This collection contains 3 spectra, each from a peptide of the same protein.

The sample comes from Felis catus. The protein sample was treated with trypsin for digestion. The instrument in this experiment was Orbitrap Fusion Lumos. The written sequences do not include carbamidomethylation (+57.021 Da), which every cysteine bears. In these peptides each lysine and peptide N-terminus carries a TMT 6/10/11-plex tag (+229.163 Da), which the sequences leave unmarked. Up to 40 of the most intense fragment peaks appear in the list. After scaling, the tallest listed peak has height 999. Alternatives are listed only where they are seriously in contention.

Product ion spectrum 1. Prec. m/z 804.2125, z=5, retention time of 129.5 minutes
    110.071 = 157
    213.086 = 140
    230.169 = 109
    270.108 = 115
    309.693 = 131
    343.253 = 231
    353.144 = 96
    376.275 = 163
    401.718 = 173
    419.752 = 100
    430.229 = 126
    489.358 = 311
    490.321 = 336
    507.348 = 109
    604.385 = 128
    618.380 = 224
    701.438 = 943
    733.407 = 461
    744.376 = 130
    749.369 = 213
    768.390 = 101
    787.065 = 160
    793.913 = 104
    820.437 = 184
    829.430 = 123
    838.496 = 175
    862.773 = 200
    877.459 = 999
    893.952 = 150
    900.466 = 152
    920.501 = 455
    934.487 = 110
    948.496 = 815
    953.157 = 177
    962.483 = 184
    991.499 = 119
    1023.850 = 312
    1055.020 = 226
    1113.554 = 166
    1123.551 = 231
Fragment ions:
- 110.07: immonium H
- 213.09: internal-PD
- 230.17: intact tag
- 270.11: internal-PDG
- 343.25: b1
- 376.28: y1
- 419.75: y5++
- 489.36: y2
- 490.32: b2
- 604.39: y3
- 618.38: b3
- 701.44: y4
- 733.41: b4
- 744.38: y10++
- 749.37: y17+++
- 787.07: y18+++
- 793.91: y11++
- 820.44: b5
- 829.43: y12++
- 838.50: y5
- 862.77: y20+++
- 877.46: b6
- 893.95: y13++
- 900.47: y21+++
- 920.50: a7
- 948.50: b7
- 953.16: y23+++
- 962.48: y14++
- 991.50: y24+++
- 1023.85: y25+++
- 1055.02: y16++
- 1113.55: y7
- 1123.55: y17++
Suggested sequence: LFQDSGAPDGTLNIIHGQHEAVNFICDHPDIK
Match confidence: 99%

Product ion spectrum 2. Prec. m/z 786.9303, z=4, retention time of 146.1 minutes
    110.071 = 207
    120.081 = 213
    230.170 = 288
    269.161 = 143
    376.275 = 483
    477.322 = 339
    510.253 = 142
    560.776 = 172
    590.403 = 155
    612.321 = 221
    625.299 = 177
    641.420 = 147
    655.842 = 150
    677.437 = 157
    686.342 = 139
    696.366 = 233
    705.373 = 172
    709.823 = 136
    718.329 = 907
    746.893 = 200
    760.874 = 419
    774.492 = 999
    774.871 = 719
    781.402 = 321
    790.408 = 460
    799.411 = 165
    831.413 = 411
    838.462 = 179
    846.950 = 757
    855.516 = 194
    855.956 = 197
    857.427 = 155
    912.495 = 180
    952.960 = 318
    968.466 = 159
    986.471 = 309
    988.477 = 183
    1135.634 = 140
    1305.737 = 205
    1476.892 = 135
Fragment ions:
- 110.07: immonium H
- 230.17: intact tag
- 376.28: y1
- 477.32: y2
- 590.40: y3
- 612.32: b9++
- 655.84: b10++
- 677.44: y4
- 696.37: b11-H2O++
- 705.37: b11++
- 746.89: b12-H2O++
- 774.49: y5
- 790.41: b13-H2O++
- 799.41: b13++
- 846.95: b14-H2O++
- 855.52: b6
- 855.96: b14++
- 912.50: b15++
Suggested sequence: GLQVVEHACSVTSLLLGETM(ox)PSITK
Match confidence: 99%

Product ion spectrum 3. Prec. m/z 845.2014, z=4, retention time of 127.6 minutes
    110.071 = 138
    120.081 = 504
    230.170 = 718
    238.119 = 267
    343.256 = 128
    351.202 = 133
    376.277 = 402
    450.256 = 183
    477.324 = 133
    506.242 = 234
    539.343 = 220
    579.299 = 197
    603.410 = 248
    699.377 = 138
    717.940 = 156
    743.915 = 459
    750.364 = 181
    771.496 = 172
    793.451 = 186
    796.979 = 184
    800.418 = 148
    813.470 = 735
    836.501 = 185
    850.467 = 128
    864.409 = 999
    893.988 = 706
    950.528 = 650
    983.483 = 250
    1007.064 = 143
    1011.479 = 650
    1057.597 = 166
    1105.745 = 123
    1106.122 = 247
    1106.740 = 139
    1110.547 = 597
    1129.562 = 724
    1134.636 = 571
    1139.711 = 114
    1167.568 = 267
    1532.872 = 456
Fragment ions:
- 120.08: immonium F
- 230.17: intact tag
- 376.28: y1
- 450.26: b2
- 539.34: y2
- 579.30: b3
- 699.38: y3
- 743.92: y8++
- 750.36: b5
- 793.45: y9++
- 800.42: y4
- 850.47: y10++
- 864.41: b6
- 893.99: y11++
- 950.53: y12++
- 983.48: a7
- 1007.06: y13++
- 1011.48: b7
- 1057.60: y14++
- 1106.12: y15++
- 1110.55: b8
- 1129.56: y7
- 1134.64: y16++
- 1167.57: b9
Suggested sequence: GYENGNFVGPTIISNVKPTMTCYK
Match confidence: 99%

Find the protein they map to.
methylmalonate-semialdehyde dehydrogenase (CoA acylating) (ALDH6A1, A0ABI8AAA9).

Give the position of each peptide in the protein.
GLQVVEHACSVTSLLLGETMPSITK (176-200), LFQDSGAPDGTLNIIHGQHEAVNFICDHPDIK (259-290), GYENGNFVGPTIISNVKPTMTCYK (427-450).

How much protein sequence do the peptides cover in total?
Coverage 14% (81/570 residues).